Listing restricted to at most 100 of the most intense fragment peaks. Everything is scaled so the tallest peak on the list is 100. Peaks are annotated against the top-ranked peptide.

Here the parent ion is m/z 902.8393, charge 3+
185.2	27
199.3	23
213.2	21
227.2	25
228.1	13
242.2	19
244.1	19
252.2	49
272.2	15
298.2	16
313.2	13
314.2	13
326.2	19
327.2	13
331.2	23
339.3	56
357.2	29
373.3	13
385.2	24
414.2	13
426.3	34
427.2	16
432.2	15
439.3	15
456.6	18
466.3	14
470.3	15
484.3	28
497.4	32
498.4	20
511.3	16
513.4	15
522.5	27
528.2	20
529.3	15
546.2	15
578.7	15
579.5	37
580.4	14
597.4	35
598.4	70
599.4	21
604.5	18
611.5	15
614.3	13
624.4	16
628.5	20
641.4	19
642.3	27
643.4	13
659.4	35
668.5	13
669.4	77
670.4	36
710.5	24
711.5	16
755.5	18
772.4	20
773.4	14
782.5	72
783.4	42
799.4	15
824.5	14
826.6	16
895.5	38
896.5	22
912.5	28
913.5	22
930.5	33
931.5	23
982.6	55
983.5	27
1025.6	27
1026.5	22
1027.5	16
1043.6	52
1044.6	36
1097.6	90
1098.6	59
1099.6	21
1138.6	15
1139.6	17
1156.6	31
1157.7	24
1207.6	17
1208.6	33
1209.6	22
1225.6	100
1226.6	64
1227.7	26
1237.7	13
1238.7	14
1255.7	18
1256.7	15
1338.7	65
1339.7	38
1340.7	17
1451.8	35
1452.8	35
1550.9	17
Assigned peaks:
mz,ion
252.2,y2
313.2,b3-H2O
331.2,b3
339.3,y3
426.3,y4
432.2,b4
497.4,y5
528.2,b5-H2O
546.2,b5
598.4,y6
599.4,y6 M+1
642.3,b6-NH3
643.4,b6-NH3 M+1
659.4,b6
669.4,y7
670.4,y7 M+1
772.4,b7
782.5,y8
783.4,y8 M+1
895.5,y9
896.5,y9 M+1
912.5,b9-H2O
930.5,b9
931.5,b9 M+1
982.6,y10
983.5,y10 M+1
1025.6,b10-H2O
1043.6,b10
1044.6,b10 M+1
1097.6,y11
1098.6,y11 M+1
1138.6,b11-H2O or y22²⁺
1139.6,b11-NH3
1156.6,b11
1157.7,b11 M+1
1207.6,y12-H2O
1208.6,y12-NH3
1209.6,y12-NH3 M+1
1225.6,y12
1226.6,y12 M+1
1237.7,b12-H2O
1238.7,b12-NH3
1255.7,b12
1256.7,b12 M+1
1338.7,y13
1339.7,y13 M+1
1451.8,y14
1452.8,y14 M+1
1550.9,y15
Call: SDQTNILSALLVLLQDSLLATASSPK(+8.01) (0.99)
Mods: a heavy SILAC label on K26
Elemental formula: C112[13C]6H204N28[15N]2O41
Mass error: +0.7 ppm
Bonds covered: 21 of 25
Protein: Cytoskeleton-associated protein 5 (CKAP5, Q14008)
Position in protein: 1679-1704
Observed mass: 2705.496 Da
Residues the ladder does not order: S1-Q3, S8-A9, P25-K26

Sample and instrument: The sample was obtained from Homo sapiens. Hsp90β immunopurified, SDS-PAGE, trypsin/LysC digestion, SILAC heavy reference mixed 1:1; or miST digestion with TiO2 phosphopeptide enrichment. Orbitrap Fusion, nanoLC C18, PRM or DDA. Analysis was carried out on Orbitrap Fusion. Fragment tolerance: 0.5 m/z.